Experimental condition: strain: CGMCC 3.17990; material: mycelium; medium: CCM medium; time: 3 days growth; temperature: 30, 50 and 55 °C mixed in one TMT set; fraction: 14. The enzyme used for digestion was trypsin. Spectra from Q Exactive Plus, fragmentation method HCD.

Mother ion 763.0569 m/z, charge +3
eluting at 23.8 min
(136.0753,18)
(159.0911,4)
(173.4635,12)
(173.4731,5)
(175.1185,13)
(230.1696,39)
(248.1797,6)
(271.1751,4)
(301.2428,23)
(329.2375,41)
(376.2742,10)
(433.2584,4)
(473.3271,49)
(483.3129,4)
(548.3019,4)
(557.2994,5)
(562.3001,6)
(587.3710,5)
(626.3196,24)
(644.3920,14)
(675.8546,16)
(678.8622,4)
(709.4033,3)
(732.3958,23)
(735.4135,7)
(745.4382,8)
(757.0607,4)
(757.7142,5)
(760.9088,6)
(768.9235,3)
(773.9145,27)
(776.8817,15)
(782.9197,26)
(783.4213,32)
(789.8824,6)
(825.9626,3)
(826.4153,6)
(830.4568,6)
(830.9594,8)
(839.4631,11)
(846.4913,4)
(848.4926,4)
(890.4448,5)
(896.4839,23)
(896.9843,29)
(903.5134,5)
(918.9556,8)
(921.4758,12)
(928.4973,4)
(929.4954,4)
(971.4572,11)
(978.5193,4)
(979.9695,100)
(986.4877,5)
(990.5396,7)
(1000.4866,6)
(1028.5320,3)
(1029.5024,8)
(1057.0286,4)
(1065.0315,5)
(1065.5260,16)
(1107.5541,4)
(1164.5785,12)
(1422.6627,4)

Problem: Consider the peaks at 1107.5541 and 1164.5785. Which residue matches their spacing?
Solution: Gap of 57.0244 observed, consistent with residue mass 57.0215 for glycine (G).

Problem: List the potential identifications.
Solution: (tmt)-VPGPEREEGWGEVQGYLR
ID confidence: 99%

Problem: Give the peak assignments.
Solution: 175.1185 is y1, 735.4135 is y6, 921.4758 is y8, 1107.5541 is y9, 1164.5785 is y10, 1422.6627 is y12, 789.8824 is y13 2+, 979.9695 is y17 2+, 329.2375 is b1, 483.3129 is b3, 709.4033 is b5, 433.2584 is b6 2+, 562.3001 is b8 2+, 776.8817 is b12 2+, 826.4153 is b13 2+, 890.4448 is b14 2+, 918.9556 is b15 2+, 1000.4866 is b16 2+, 1057.0286 is b17 2+, 271.1751 is y2-NH3, 971.4572 is y17-NH3 2+, 301.2428 is a1, 757.0607 is precursor-H2O 3+, 136.0753 is imm(Y), 159.0911 is imm(W), 230.1696 is tag ion

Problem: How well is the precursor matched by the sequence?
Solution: Expected m/z 763.0605; deviation -4.7 ppm.

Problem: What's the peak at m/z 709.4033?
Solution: Assignment for m/z 709.4033: b5, i.e. the first 5 residues (VPGPE), charge 1+.